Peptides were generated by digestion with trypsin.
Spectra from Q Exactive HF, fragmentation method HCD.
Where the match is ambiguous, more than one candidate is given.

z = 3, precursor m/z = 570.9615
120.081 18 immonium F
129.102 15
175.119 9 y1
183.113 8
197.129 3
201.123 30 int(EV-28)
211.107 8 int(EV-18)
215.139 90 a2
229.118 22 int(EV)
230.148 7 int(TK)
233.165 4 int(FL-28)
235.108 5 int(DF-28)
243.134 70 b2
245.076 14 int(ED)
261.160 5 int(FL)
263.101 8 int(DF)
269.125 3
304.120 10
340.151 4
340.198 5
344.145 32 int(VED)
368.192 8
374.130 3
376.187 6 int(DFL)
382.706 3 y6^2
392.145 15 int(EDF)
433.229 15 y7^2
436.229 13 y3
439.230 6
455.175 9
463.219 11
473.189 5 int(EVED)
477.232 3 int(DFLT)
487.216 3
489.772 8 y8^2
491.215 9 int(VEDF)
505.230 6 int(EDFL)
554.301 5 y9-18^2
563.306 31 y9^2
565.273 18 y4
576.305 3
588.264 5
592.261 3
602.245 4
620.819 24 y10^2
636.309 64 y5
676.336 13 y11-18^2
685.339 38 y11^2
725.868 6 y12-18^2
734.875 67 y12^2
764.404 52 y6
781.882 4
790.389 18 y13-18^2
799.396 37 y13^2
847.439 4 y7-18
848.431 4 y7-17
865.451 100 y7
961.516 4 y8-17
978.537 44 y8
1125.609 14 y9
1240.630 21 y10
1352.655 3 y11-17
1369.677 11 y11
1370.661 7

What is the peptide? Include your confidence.
IEVEDFLTKAENFR
Assignment confidence: 99%
Could also be: nothing close

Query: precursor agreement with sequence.
The theoretical m/z is 570.9614, which gives an error of +0.1 ppm.

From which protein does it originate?
Uncharacterized protein (pdam_00002946, A0A3M6U8U5, Pocillopora damicornis), residues 77 to 90.